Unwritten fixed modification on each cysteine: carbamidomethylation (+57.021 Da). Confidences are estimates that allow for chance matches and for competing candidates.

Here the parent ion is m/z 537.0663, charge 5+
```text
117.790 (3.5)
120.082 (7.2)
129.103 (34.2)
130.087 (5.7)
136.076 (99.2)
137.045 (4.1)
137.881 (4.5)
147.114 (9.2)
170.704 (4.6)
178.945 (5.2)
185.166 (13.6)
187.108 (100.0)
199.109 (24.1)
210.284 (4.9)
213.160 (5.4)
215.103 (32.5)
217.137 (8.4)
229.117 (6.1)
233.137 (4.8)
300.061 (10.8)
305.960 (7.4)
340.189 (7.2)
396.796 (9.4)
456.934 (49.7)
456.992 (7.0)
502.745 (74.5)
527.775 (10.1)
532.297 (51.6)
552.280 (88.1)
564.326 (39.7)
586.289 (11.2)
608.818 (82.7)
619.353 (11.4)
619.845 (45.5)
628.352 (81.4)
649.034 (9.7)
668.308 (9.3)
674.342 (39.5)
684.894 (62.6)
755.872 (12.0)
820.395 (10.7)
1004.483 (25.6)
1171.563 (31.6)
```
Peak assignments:
147.11,y1 +K
1004.48,y8
502.75,y8 2+
552.28,y9 2+ +V
608.82,y10 2+ +L
674.34,y11 2+ +M
755.87,y12 2+ +Y
820.40,y13 2+ +E
215.10,b2 +DV
1171.56,b10
586.29,b10 2+
129.10,y1-H2O
130.09,y1-NH3
187.11,a2
185.17,internal-VL-CO
213.16,internal-VL
229.12,internal-EV
120.08,imm(F)
136.08,imm(Y)
Best candidate: DVLKWGDEVEYMLVSFDHENKK
Match confidence: 90%
Elemental formula: C121H181N29O38S; Share of listed intensity explained: 59%; Protein match: Glutamate--cysteine ligase catalytic subunit (GCLC, P48506); Protein positions: 43-64; Neutral mass: 2680.295 Da

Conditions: Sample origin: Homo sapiens. Enzyme: trypsin. For these spectra the fragmentation method was HCD.